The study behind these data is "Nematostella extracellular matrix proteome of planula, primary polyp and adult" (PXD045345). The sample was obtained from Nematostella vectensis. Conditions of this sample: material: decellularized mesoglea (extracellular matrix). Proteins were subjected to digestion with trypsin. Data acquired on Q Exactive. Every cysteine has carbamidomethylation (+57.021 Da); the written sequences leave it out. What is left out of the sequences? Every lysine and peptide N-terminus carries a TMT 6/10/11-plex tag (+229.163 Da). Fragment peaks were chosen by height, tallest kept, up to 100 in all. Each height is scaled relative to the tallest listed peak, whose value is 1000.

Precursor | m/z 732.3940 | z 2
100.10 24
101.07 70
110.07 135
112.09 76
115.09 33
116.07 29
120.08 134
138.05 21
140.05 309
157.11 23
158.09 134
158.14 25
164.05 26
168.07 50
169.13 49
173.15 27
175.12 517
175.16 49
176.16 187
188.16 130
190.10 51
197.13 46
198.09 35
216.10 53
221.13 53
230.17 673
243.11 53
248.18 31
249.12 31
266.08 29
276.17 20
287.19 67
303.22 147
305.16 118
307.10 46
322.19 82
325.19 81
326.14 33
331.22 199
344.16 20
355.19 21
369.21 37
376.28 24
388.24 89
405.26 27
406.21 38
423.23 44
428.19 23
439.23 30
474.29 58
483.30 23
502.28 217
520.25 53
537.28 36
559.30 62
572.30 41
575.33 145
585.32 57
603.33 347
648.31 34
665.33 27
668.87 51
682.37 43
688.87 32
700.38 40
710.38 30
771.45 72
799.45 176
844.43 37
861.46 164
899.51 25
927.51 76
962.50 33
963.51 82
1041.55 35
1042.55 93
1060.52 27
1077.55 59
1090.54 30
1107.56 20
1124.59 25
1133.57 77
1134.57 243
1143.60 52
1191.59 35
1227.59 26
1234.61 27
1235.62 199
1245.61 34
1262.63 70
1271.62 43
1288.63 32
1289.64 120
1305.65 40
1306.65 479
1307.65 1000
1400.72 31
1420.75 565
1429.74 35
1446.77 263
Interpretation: TGNTPVQNTFR, 99%
Error: +0.2 ppm
Explained intensity: 43%
Backbone bonds with an ion: 10 of 10
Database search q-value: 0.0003
From protein: Peptidase S1 domain-containing protein (NEMVEDRAFT_v1g105779, A7S5Y0)
Protein positions: 63-73
Residues whose order the peaks leave open: none
Fragment annotation: imm. Q 101.07 | imm. R-NH3 112.09 | imm. F 120.08 | y1-H2O 157.11 | y1-NH3 158.09 | y1 175.12 | intact tag 230.17 | a1 303.22 | y2-NH3 305.16 | y2 322.19 | int(PVQ) 325.19 | int(QNT-H2O) 326.14 | b1 331.22 | int(QNT) 344.16 | b2 388.24 | y3-NH3 406.21 | y3 423.23 | int(PVQN) 439.23 | a3 474.29 | b3 502.28 | y4-NH3 520.25 | y4 537.28 | a4 575.33 | b4-H2O 585.32 | b4 603.33 | y5-NH3 648.31 | y5 665.33 | b5-H2O 682.37 | b5 700.38 | a6 771.45 | b6 799.45 | y7-NH3 844.43 | y7 861.46 | a7 899.51 | b7 927.51 | y8 962.50 | b8 1041.55 | b9-H2O 1124.59 | y10 1133.57